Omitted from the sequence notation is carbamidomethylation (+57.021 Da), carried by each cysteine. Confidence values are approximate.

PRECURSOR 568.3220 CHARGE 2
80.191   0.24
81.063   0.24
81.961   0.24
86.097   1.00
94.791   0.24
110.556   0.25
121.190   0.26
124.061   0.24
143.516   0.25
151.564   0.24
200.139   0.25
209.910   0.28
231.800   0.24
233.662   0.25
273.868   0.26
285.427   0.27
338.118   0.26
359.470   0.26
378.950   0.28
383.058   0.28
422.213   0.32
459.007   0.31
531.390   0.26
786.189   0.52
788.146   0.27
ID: KAVPFPPSHR, probability 0.60
Precursor neutral mass: 1134.629 Da
Annotated peaks: 200.139 (b2)

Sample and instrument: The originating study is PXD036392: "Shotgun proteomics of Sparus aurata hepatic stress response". Species sampled: Sparus aurata. The sample was digested using trypsin. The mass spectrometer used for acquisition was Q Exactive.